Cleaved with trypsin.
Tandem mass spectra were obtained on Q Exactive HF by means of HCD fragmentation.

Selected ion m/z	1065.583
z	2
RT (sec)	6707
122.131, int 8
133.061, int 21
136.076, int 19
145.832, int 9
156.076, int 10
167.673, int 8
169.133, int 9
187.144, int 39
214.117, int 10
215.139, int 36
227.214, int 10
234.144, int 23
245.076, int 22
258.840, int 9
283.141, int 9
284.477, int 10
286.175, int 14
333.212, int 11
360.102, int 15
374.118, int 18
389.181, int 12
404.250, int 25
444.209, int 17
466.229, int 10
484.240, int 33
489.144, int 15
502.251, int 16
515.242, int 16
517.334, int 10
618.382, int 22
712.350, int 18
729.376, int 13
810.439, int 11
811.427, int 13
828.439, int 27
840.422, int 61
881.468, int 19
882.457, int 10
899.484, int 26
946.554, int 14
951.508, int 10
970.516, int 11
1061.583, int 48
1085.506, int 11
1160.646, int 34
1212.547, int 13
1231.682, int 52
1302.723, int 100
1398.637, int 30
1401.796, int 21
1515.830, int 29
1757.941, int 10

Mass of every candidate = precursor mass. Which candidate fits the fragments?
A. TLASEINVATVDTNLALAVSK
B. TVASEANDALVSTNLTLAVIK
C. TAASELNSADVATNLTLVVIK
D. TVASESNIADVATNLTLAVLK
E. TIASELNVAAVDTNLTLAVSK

Answer E: TIASELNVAAVDTNLTLAVSK. Ion types: b and y; matched: 15 for A, 0 for B, 0 for C, 0 for D and 20 for E.

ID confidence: high
Fragment assignments: 187.144 [a2], 214.117 [NV internal], 215.139 [b2], 234.144 [y2], 286.175 [b3], 333.212 [y3], 404.250 [y4], 444.209 [SELN internal], 484.240 [b5-H2O], 502.251 [b5], 517.334 [y5], 618.382 [y6], 712.350 [b7-NH3], 729.376 [b7], 810.439 [b8-H2O], 811.427 [b8-NH3], 828.439 [b8], 881.468 [b9-H2O], 882.457 [b9-NH3], 899.484 [b9], 946.554 [y9], 970.516 [b10], 1061.583 [y10], 1160.646 [y11], 1231.682 [y12], 1302.723 [y13], 1401.796 [y14], 1515.830 [y15], 1757.941 [y17]